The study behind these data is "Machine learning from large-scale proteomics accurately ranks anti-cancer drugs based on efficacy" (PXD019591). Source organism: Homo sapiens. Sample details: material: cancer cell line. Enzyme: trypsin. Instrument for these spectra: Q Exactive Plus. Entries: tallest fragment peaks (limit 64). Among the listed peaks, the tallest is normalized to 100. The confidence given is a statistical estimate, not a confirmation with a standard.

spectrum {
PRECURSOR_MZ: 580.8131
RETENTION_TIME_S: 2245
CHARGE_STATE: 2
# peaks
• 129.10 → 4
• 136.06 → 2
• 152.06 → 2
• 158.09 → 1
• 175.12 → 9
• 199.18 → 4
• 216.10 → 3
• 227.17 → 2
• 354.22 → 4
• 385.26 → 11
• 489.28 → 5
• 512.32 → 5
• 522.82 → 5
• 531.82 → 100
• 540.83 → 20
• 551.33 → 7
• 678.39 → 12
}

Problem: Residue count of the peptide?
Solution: Residues: 9.

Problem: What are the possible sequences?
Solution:
1) LLERPS[Phospho]PIR (confidence 0.99)

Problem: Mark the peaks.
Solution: 158.09 (y1-NH3), 175.12 (y1), 199.18 (a2), 227.17 (b2), 354.22 (y6-H3PO4++), 385.26 (y3), 512.32 (b4), 531.82 (precursor-H3PO4++), 551.33 (y5-H3PO4), 678.39 (b6-H3PO4)

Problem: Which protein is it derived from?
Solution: RNA-binding protein 15 (RBM15, Q96T37), residues 695 to 703.